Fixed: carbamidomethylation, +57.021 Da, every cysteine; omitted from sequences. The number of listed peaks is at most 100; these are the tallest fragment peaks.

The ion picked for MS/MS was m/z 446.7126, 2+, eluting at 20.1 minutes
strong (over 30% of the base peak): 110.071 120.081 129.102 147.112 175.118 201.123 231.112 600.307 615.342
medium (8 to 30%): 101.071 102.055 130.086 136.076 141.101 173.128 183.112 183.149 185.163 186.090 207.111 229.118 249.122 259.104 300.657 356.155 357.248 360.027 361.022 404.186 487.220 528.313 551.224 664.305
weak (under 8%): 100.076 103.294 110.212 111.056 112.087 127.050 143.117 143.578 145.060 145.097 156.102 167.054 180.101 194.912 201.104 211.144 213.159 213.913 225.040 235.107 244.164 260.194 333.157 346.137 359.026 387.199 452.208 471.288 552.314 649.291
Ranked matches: {"DLLM[Oxidation]NDR": "probable, 95%"}
Molecular formula: C35H61N11O14S; Mass error: -1.5 ppm; Cleavages seen: 4 of 6; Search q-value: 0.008; Observed mass: 891.411 Da; Residues the ladder does not order: D1-L2, N5-D6
Annotated peaks: R-NH3 immonium = 112.087 | y1 = 175.118 | a2 = 201.123 | b2 = 229.118 | y3 = 404.186 | y4-CH4SO = 487.220 | y4 = 551.224 | y5-CH4SO = 600.307 | y5 = 664.305

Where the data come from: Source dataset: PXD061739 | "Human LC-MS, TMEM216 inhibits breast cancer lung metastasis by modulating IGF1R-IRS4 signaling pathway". Material from Homo sapiens was analysed. Anti-Flag affinity purification from Flag-TMEM216 293FT cell extracts, SDS-PAGE with Coomassie staining, band excision, trypsin digestion, nanoLC-MS/MS on Q Exactive, MASCOT search. Sample conditions: strain: 293FT; material: cells; genotype: Flag-TMEM216 expression; treatment: Flag pull-down, bait TMEM216; extract: anti-Flag affinity eluate, SDS-PAGE gel band. For digestion, trypsin was used. Peptides were fragmented with HCD and the spectra were recorded on Q Exactive.